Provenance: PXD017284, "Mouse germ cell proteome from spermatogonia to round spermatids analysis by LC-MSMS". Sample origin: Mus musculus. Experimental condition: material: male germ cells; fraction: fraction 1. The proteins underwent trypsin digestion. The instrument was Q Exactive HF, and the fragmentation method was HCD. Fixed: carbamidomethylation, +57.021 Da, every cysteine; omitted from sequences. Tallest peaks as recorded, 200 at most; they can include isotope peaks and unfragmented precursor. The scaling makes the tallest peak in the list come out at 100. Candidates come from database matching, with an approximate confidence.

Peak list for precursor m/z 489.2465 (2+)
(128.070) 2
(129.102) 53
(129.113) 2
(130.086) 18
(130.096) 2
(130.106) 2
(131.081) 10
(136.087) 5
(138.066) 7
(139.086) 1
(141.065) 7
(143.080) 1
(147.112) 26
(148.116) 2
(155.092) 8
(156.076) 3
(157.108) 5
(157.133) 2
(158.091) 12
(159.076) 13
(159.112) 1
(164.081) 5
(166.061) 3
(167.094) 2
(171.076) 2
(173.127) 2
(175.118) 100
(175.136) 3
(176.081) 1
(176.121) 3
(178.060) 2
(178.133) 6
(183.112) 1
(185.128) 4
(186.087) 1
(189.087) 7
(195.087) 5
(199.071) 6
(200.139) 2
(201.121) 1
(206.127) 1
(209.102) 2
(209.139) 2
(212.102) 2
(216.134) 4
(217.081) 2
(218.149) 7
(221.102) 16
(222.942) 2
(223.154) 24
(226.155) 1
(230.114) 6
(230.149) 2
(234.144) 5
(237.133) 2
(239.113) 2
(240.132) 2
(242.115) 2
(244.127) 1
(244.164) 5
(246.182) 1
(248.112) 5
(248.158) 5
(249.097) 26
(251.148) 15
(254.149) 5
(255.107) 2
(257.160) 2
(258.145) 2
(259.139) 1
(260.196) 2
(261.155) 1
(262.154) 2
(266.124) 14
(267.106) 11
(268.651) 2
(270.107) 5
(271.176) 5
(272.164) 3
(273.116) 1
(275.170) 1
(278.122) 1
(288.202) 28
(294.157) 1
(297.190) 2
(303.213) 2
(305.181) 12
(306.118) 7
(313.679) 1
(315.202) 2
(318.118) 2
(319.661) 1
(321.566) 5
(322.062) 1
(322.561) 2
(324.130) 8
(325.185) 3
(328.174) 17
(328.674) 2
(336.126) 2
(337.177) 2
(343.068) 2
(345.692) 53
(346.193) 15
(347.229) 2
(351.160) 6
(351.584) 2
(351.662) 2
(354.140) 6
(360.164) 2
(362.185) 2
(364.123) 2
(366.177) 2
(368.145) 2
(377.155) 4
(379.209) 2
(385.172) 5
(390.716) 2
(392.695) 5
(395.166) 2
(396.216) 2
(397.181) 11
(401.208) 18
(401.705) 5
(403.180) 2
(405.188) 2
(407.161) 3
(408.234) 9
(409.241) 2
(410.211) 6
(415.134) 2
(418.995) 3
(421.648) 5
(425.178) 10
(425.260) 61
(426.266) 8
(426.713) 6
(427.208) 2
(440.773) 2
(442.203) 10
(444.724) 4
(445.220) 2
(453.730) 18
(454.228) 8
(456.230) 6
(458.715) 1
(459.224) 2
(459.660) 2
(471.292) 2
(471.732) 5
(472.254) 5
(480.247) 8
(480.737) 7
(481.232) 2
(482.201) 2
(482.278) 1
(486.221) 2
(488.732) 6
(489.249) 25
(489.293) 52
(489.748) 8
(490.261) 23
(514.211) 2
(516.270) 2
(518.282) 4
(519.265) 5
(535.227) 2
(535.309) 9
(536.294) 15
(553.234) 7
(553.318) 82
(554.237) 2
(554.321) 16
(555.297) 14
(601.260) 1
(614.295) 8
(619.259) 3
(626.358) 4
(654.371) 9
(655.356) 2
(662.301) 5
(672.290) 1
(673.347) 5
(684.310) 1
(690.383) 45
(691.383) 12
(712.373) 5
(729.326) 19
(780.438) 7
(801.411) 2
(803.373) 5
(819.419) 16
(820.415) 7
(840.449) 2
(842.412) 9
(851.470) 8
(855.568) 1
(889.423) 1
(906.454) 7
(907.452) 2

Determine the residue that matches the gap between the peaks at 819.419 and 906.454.
Difference 87.035, in line with serine (S) (residue mass 87.032).

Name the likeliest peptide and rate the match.
ASEHQHIR (very high, 99%)

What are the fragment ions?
{"129.113": "Imm-R", "131.081": "a2", "141.065": "b2-18", "157.108": "y1-18", "158.091": "y1-17", "159.076": "b2", "175.118": "y1", "176.121": "y1+i", "189.087": "int. SE-28", "199.071": "int. SE-18", "217.081": "int. SE", "223.154": "int. HI-28", "239.113": "int. EH-28", "249.097": "int. EH-18", "251.148": "int. HI", "266.124": "int. HQ", "267.106": "int. EH", "268.651": "y4-17^2", "270.107": "b3-18", "271.176": "y2-17", "288.202": "y2", "336.126": "int. SEH-18", "337.177": "y5-17^2", "345.692": "y5^2", "346.193": "y5^2+i", "354.140": "int. SEH", "377.155": "int. EHQ-18", "379.209": "int. QHI", "395.166": "int. EHQ", "397.181": "a4", "401.208": "y6-18^2", "403.180": "int. HQH", "408.234": "y3-17", "409.241": "y3-17+i", "410.211": "y6^2", "425.178": "b4", "425.260": "y3", "426.266": "y3+i", "444.724": "y7-18^2", "445.220": "y7-17^2", "453.730": "y7^2", "454.228": "y7^2+i", "480.247": "precursor-18^2", "480.737": "precursor-17^2", "489.249": "precursor^2", "489.748": "precursor^2+i", "535.227": "b5-18", "535.309": "y4-18", "536.294": "y4-17", "553.234": "b5", "553.318": "y4", "554.237": "b5+i", "554.321": "y4+i", "673.347": "y5-17", "690.383": "y5", "691.383": "y5+i", "801.411": "y6-18", "803.373": "b7", "819.419": "y6", "820.415": "y6+i", "889.423": "y7-17", "906.454": "y7", "907.452": "y7+i"}

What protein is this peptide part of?
Galactose-1-phosphate uridylyltransferase (Galt, Q03249), residues 26 to 33.

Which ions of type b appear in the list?
b2, b4, b5 and b7.

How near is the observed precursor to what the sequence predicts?
The calculated m/z is 489.2492, so the error is -5.5 ppm.

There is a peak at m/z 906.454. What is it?
Assignment for m/z 906.454: y7, i.e. the last 7 residues (SEHQHIR), charge 1+.